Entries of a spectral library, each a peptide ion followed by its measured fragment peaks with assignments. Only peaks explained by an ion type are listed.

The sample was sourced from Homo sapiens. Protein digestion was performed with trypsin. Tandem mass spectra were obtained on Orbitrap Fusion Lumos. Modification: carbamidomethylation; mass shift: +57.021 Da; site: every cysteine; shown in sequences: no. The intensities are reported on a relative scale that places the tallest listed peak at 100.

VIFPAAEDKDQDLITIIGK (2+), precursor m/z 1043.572
mz 185.163 intensity 64 a2; mz 186.123 intensity 11 y2-H2O; mz 204.133 intensity 53 y2; mz 213.158 intensity 82 b2
mz 240.134 intensity 12 PAA internal; mz 316.165 intensity 11 FPA internal; mz 317.217 intensity 65 y3; mz 360.227 intensity 22 b3
mz 369.175 intensity 13 PAAE internal; mz 430.300 intensity 23 y4; mz 443.249 intensity 9 DLIT internal; mz 484.202 intensity 15 PAAED internal
mz 531.348 intensity 43 y5; mz 612.298 intensity 9 PAAEDK internal; mz 644.434 intensity 9 y6; mz 757.514 intensity 10 y7
mz 779.915 intensity 9 y14++; mz 780.411 intensity 9 y14++ isotope; mz 819.917 intensity 11 b15-H2O++; mz 820.419 intensity 14 b15-NH3++
mz 854.960 intensity 7 y16-H2O++; mz 863.962 intensity 100 y16++; mz 937.495 intensity 42 y17++; mz 937.997 intensity 63 y17++ isotope
mz 1034.552 intensity 8 precursor-H2O++; mz 1115.630 intensity 15 y10; mz 1196.578 intensity 22 b11-H2O; mz 1243.714 intensity 14 y11
mz 1329.630 intensity 13 b12; mz 1358.747 intensity 18 y12; mz 1487.797 intensity 17 y13; mz 1558.820 intensity 14 y14
mz 1629.872 intensity 11 y15; mz 1656.822 intensity 8 b15; mz 1726.913 intensity 47 y16
Estimated confidence: high, 99%

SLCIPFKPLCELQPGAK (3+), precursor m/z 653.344
mz 155.079 intensity 2 PG internal; mz 173.128 intensity 65 a2; mz 183.148 intensity 4 IP-CO internal; mz 201.123 intensity 16 b2
mz 211.143 intensity 4 IP internal; mz 217.133 intensity 26 PF-CO internal; mz 218.149 intensity 4 y2; mz 226.118 intensity 4 QP internal
mz 245.128 intensity 22 PF internal; mz 246.127 intensity 48 LC-CO internal; mz 274.122 intensity 11 LC internal; mz 275.171 intensity 2 y3
mz 276.170 intensity 15 FK internal; mz 333.157 intensity 3 a3; mz 361.154 intensity 46 b3; mz 372.224 intensity 43 y4
mz 474.242 intensity 2 b4; mz 483.257 intensity 5 y5-NH3; mz 486.308 intensity 3 IPFK internal; mz 500.286 intensity 3 y5
mz 556.791 intensity 6 y10++; mz 583.362 intensity 2 PFKPL internal; mz 612.321 intensity 2 y11-NH3++; mz 613.370 intensity 2 y6
mz 620.839 intensity 18 y11++; mz 694.373 intensity 4 y12++; mz 734.391 intensity 2 y13-NH3++; mz 741.361 intensity 16 PLCELQ internal
mz 742.898 intensity 57 y13++; mz 799.439 intensity 9 y14++; mz 799.942 intensity 11 y14++ isotope; mz 879.454 intensity 6 y15++
mz 902.439 intensity 10 y8; mz 1015.517 intensity 6 y9; mz 1094.554 intensity 2 y10-H2O; mz 1095.554 intensity 3 y10-NH3
mz 1112.572 intensity 100 y10; mz 1240.665 intensity 7 y11; mz 1387.728 intensity 4 y12; mz 1484.778 intensity 5 y13
mz 1485.774 intensity 7 y13 isotope
Estimated confidence: high, 99%

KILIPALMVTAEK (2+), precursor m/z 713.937
mz 129.101 intensity 51 y1-H2O; mz 130.086 intensity 6 y1-NH3; mz 147.112 intensity 8 y1; mz 224.176 intensity 5 b2-H2O
mz 242.185 intensity 8 b2; mz 258.145 intensity 4 y2-H2O; mz 282.181 intensity 10 IPA internal; mz 302.134 intensity 6 TAE internal
mz 327.277 intensity 5 a3; mz 337.259 intensity 5 b3-H2O; mz 355.270 intensity 11 b3; mz 413.218 intensity 11 PALM internal
mz 440.358 intensity 19 a4; mz 448.238 intensity 12 y4; mz 468.353 intensity 10 b4; mz 512.287 intensity 11 PALMV internal
mz 547.309 intensity 7 y5; mz 959.520 intensity 100 y9; mz 1072.602 intensity 15 y10; mz 1185.686 intensity 22 y11
Estimated confidence: high, 99%